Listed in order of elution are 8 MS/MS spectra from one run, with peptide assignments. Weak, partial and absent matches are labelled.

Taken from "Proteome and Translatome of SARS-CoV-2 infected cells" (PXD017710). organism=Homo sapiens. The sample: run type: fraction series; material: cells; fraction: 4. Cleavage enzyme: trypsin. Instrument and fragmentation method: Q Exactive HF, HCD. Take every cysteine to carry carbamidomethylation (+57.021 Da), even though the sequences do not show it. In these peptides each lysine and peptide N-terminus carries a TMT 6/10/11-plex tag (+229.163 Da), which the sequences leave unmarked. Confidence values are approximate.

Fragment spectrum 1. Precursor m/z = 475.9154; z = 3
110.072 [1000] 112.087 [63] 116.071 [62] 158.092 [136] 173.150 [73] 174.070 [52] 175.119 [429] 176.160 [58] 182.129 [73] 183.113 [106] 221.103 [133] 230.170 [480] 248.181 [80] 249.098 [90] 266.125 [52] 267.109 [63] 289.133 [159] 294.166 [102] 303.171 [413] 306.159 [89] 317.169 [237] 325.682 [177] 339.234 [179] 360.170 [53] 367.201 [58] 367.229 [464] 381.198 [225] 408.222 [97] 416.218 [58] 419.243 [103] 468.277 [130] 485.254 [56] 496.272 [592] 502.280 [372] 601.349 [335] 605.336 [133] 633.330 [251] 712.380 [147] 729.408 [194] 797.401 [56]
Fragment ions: y1 +R = 175.119, y2 +M = 306.159, y3 +L = 419.243, b1 +H = 367.229, b2 +E = 496.272, b3 +H = 633.330, b3^2 = 317.169, b4^2 +Q = 381.198, y1-17 = 158.092, y2-17 = 289.133, y4-64 = 502.280, y5-64 = 601.349, y6-64 = 729.408, a1 = 339.234, a2 = 468.277, a3 = 605.336, internal-EH-18 = 249.098, internal-HQ = 266.125, internal-EH = 267.109, immonium H = 110.072, immonium R-17 = 112.087, cleaved tag = 230.170
First choice: HEHQVM[Oxidation]LMR
Conf.: confident, 99%
From protein: Non-POU domain-containing octamer-binding protein (NONO, Q15233); Precursor neutral mass: 1424.724 Da

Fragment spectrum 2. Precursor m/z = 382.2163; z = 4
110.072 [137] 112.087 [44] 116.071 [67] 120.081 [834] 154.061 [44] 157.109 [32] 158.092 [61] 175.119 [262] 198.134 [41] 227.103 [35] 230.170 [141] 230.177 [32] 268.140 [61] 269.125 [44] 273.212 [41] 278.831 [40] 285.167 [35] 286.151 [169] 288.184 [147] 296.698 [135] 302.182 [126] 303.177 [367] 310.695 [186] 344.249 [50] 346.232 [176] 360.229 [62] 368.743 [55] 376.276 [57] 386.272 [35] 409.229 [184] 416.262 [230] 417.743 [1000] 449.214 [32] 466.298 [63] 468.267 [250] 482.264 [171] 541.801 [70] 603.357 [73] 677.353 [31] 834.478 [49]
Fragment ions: y1 +R = 175.119, y2 +Q = 303.177, y3 +L = 416.262, b1 +R = 386.272, b3^2 +PH = 310.695, b4^2 +V = 360.229, b5 +D = 834.478, b5^2 = 417.743, b5^3 = 278.831, b6^2 +E = 482.264, y1-18 = 157.109, y1-17 = 158.092, y2-18 = 285.167, y2-17 = 286.151, b2-17 = 466.298, b3-17 = 603.357, b3-17^2 = 302.182, b5-17^2 = 409.229, internal-PHVD = 449.214, immonium H = 110.072, immonium R-17 = 112.087, immonium F = 120.081, cleaved tag = 230.170
First choice: RPHVDEFLQR
Conf.: confident, 99%
Precursor neutral mass: 1524.836 Da

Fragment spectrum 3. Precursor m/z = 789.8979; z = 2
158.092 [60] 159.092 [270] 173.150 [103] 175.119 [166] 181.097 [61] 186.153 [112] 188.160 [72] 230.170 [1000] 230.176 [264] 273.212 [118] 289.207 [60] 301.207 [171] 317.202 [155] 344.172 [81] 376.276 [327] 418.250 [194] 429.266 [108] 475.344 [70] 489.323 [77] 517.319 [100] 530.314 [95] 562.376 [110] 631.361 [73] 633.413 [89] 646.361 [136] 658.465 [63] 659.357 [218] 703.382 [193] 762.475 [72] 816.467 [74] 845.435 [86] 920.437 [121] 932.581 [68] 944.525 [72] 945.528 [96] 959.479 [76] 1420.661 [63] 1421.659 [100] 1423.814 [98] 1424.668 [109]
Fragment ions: y1 +R = 175.119, y7 = 920.437, b1 +A = 301.207, b2 +Q = 429.266, b3 +T = 530.314, b4 +E = 659.357, b5 +W = 845.435, b6 +N = 959.479, y1-17 = 158.092, y2-17 = 344.172, a1 = 273.212, a4 = 631.361, immonium W = 159.092, cleaved tag = 230.170
First choice: AQTEWNTGTWR
Conf.: confident, 99%
From protein: Secretory carrier-associated membrane protein 4 (SCAMP4, Q969E2); Precursor neutral mass: 1577.781 Da
Apparently also in the isolation window: STVEGIQASVK [z=2] - y1 = 376.276, b2 = 418.250, y2 = 475.344, b3 = 517.319, y3 = 562.376, y4 = 633.413, b4 = 646.361, b5 = 703.382, b6 = 816.467, b7 = 944.525

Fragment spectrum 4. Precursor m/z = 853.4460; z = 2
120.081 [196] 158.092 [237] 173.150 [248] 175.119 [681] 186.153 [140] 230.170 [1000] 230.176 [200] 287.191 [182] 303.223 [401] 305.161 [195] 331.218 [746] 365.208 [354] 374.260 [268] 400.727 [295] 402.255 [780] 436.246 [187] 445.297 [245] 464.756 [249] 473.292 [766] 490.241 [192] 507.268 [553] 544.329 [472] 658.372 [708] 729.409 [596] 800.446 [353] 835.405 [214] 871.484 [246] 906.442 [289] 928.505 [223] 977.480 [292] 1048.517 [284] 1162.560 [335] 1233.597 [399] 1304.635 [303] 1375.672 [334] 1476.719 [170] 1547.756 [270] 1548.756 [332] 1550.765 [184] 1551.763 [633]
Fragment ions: y1 +R = 175.119, y4 +NAF = 507.268, y8 = 835.405, y9 +A = 906.442, y10 +A = 977.480, y11 +A = 1048.517, y12 +N = 1162.560, y13 +A = 1233.597, y14 +A = 1304.635, y15 +A = 1375.672, b1 +T = 331.218, b2 +A = 402.255, b3 +A = 473.292, b4 +A = 544.329, b5 +N = 658.372, b6 +A = 729.409, b7 +A = 800.446, b8 +A = 871.484, b9 +G = 928.505, y1-17 = 158.092, y2-17 = 305.161, y4-17 = 490.241, a1 = 303.223, a2 = 374.260, a3 = 445.297, immonium F = 120.081, cleaved tag = 230.170
First choice: TAAANAAAGAAENAFR
Conf.: confident, 99%
From protein: Secretory carrier-associated membrane protein 3 (SCAMP3, O14828); Precursor neutral mass: 1704.877 Da

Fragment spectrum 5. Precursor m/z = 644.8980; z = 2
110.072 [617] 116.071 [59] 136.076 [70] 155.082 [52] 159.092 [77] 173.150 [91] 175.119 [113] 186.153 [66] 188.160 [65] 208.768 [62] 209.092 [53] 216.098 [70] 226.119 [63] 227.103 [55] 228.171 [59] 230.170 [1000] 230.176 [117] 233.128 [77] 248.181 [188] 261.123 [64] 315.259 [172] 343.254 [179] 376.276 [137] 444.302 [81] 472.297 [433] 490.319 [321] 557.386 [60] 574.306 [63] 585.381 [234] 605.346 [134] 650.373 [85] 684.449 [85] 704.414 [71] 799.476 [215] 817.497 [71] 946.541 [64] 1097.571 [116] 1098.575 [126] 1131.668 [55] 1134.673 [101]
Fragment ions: y1 +K = 376.276, y2 +N = 490.319, y3 +D = 605.346, y4 +V = 704.414, y5 +L = 817.497, y6 +E = 946.541, b1 +L = 343.254, b2 +E = 472.297, b3 +L = 585.381, b4 +V = 684.449, b5 +D = 799.476, a1 = 315.259, a2 = 444.302, a3 = 557.386, cleaved tag = 230.170
First choice: LELVDNK
Conf.: confident, 99%
From protein: Serine/threonine-protein kinase PRP4 homolog (PRP4K, Q13523); Precursor neutral mass: 1287.781 Da

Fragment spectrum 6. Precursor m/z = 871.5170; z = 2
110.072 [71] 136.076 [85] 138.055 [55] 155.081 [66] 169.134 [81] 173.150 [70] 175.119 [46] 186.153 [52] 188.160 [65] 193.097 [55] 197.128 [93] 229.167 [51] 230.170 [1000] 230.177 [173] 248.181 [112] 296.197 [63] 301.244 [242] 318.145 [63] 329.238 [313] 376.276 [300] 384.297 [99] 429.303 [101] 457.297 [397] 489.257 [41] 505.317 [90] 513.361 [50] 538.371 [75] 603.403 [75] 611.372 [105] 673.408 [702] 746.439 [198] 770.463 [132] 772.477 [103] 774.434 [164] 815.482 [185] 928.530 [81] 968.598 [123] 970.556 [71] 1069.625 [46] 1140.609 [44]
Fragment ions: y1 +K = 376.276, y2 +E = 505.317, y4 +PA = 673.408, y5 +V = 772.477, y7 +PV = 968.598, b1 +V = 329.238, b2 +Q = 457.297, b4 +PG = 611.372, b5 +Y = 774.434, b7 +PV = 970.556, b8 +V = 1069.625, a1 = 301.244, a2 = 429.303, a5 = 746.439, internal-PG = 155.081, internal-PV-28 = 169.134, internal-PV = 197.128, internal-PVV = 296.197, internal-PGY = 318.145, immonium Y = 136.076, cleaved tag = 230.170
First choice: VQPGYPVVPAEK
Conf.: confident, 99%
From protein: A-kinase anchor protein 1, mitochondrial (AKAP1, Q92667); Precursor neutral mass: 1741.019 Da

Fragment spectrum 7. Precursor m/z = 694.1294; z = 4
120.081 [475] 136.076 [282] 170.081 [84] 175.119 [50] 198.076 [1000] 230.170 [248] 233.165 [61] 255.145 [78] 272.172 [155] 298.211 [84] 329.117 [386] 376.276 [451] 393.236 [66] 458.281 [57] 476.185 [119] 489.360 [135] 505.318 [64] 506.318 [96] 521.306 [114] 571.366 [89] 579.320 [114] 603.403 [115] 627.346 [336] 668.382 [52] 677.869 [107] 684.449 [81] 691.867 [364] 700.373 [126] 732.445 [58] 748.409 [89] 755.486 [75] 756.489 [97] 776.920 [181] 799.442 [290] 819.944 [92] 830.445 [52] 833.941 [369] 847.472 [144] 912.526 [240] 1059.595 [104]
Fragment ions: y1 +K = 376.276, y2 +L = 489.360, y3 +N = 603.403, y4 +E = 732.445, y5 +D = 847.472, b1 +Y = 393.236, b2 +L = 506.318, b7^2 = 521.306, b9^2 +PD = 627.346, b10^2 +E = 691.867, b11^2 +I = 748.409, b12^2 +G = 776.920, b13^2 +N = 833.941, y5-17 = 830.445, immonium F = 120.081, immonium Y = 136.076, cleaved tag = 230.170
First choice: YLPRPANPDEIGNFIDENLK
Conf.: confident, 99%
From protein: Cadherin-1 (CDH1, P12830); Precursor neutral mass: 2772.488 Da
Apparently also in the isolation window: DLLIAYYDVDYEK [z=3] - b2 = 458.281, y2 = 505.318, b3 = 571.366, y3 = 668.382, b4 = 684.449, b5 = 755.486

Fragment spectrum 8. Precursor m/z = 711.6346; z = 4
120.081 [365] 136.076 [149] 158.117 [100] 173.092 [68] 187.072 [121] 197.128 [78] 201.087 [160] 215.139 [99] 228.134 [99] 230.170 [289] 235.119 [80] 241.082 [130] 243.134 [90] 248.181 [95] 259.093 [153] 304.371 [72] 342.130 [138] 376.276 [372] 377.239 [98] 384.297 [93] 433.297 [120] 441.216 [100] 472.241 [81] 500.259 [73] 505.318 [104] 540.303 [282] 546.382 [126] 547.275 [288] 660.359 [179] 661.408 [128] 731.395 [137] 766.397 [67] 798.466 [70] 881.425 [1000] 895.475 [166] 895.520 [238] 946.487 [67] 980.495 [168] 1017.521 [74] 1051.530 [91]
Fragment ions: y1 +K = 376.276, y2 +E = 505.318, b1 +F = 377.239, b5 = 895.475, immonium F = 120.081, immonium Y = 136.076, cleaved tag = 230.170
First choice: FFLEEIQLGEELLAQGEYEK
Conf.: tentative, 60%
Precursor neutral mass: 2842.509 Da